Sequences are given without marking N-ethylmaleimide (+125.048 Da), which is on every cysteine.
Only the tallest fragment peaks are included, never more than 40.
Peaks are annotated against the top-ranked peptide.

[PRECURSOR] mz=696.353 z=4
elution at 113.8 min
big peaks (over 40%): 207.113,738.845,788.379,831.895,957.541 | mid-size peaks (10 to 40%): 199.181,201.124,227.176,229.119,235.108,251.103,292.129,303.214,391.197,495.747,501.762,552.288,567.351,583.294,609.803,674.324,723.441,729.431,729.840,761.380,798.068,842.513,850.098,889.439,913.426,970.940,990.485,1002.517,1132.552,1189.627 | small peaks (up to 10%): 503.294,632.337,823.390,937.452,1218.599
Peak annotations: 199.181 -> int IL-CO, 201.124 -> int LD-CO, 207.113 -> a2, 227.176 -> int IL, 229.119 -> int LD, 235.108 -> b2, 251.103 -> int YS, 292.129 -> b3, 303.214 -> y2, 391.197 -> b4, 495.747 -> y8++, 503.294 -> y4, 552.288 -> y9++, 609.803 -> y10++, 632.337 -> y5, 674.324 -> y11++, 729.431 -> b7, 729.840 -> y12-H2O++, 738.845 -> y12++, 761.380 -> y6, 788.379 -> y13++, 798.068 -> y20+++, 831.895 -> y14++, 842.513 -> b8, 850.098 -> y22+++, 889.439 -> y7, 913.426 -> y15++, 957.541 -> b9, 970.940 -> y16++, 990.485 -> y8, 1132.552 -> y19++, 1189.627 -> b11-H2O, 1218.599 -> y10
Candidate: SFGVKPILDYSVEEDITQEEAEKR - secure
Formula: C122H192N30O44
Monoisotopic mass: 2781.3709 Da
Intensity explained: 90%
Bond coverage: 19 of 23

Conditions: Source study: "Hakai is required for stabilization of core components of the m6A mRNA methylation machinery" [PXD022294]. Species of origin: Drosophila melanogaster. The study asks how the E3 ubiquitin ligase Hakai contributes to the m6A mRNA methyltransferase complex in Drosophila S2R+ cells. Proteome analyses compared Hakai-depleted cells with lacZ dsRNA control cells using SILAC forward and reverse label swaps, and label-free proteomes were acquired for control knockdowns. Recorded for this sample: strain: S2R+; material: cells; silac mix: Hakai knockdown (heavy) vs lacZ control knockdown (light), forward. Protease for the digest: trypsin. Data were collected with HCD fragmentation on Q Exactive Plus.